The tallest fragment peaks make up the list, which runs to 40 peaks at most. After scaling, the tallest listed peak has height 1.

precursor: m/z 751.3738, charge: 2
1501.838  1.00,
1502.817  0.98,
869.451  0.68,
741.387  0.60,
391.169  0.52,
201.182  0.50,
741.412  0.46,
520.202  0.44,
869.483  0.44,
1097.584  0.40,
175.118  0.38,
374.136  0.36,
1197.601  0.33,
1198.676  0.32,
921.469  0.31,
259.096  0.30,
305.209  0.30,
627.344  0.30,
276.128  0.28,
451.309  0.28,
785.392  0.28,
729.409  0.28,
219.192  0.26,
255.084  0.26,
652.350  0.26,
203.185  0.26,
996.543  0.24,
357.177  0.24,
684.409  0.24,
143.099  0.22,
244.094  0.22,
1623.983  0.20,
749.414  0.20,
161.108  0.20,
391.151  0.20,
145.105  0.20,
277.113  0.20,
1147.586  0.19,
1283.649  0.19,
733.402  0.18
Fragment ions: y1 (175.118), b2 (277.113), b4 (520.202), y8 (741.412), y9 (869.451), y11 (1097.584)
Putative peptide: (ac)-SFQDIQGGPNAAVR
Match confidence: 90%
Molecular formula: C64H100N20O22 | Intensity explained: 19% | Bonds covered: 6 of 13 | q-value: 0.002 | Observed mass: 1500.733 Da

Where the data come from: The material is from Arachis hypogaea. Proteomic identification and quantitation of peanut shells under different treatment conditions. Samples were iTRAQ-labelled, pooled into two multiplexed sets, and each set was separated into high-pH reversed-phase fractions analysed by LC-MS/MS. iTRAQ-labelled peptides pooled, fractionated by high-pH (pH 9.8) reversed-phase HPLC on a Prominence system, fractions analysed on a TripleTOF 5600. Digestion was done with trypsin. The peptides were measured on TripleTOF 5600.